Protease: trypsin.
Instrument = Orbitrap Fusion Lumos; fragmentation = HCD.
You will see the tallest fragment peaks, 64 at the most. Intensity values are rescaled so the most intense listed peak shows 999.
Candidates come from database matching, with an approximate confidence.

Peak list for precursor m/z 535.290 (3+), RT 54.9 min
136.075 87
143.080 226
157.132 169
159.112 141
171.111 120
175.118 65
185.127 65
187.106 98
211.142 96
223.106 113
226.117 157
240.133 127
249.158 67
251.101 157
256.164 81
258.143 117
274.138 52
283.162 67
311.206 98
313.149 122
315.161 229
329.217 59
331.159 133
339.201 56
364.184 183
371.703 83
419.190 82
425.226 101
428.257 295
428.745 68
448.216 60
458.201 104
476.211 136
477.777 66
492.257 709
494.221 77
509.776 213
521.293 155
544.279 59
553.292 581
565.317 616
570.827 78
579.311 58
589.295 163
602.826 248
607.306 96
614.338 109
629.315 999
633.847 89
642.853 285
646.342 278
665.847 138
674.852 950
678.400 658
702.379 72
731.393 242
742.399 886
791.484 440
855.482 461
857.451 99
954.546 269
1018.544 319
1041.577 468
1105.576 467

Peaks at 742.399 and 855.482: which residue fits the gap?
Between the peaks lies a gap of 113.083, matching leucine or isoleucine (L/I), for which the residue mass is 113.084.

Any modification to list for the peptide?
Yep: oxidation on M14.

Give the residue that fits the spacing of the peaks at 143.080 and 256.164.
Gap: 113.084 | Match: leucine or isoleucine (L/I) | Residue mass: 113.084

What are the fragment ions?
136.075 [imm(Y)], 143.080 [b2], 157.132 [internal AL-CO], 159.112 [internal SV-CO], 171.111 [internal LG], 175.118 [y1], 185.127 [internal AL], 187.106 [internal SV], 223.106 [internal SY-CO], 240.133 [internal LGS-H2O], 251.101 [internal SY], 256.164 [b3], 258.143 [internal LGS], 274.138 [internal SVS], 283.162 [y5-CH4SO 2+], 315.161 [y5 2+], 331.159 [internal GSVS], 364.184 [internal SYI], 371.703 [y6 2+], 428.257 [y4-CH4SO], 477.777 [y8-CH4SO 2+], 492.257 [y4], 509.776 [y8 2+], 521.293 [y9-CH4SO 2+], 553.292 [y9 2+], 565.317 [y5-CH4SO], 570.827 [y10-CH4SO 2+], 602.826 [y10 2+], 614.338 [y11-CH4SO 2+], 629.315 [y5], 642.853 [y12-CH4SO 2+], 646.342 [y11 2+], 665.847 [y12-H2O 2+], 674.852 [y12 2+], 678.400 [y6-CH4SO], 731.393 [y13 2+], 742.399 [y6], 791.484 [y7-CH4SO], 855.482 [y7], 954.546 [y8-CH4SO], 1018.544 [y8], 1041.577 [y9-CH4SO], 1105.576 [y9]

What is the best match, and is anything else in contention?
AALGSVSYIIHGLM(ox)R, 99%

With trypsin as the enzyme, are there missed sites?
Missed cleavages: none.

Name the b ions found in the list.
b2 and b3.

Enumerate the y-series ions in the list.
y1, y4, y5, y6, y7, y8, y9, y10, y11, y12 and y13.

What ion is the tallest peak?
What appears at m/z 629.315 is y5, namely the last 5 residues (HGLMR), charge 1+.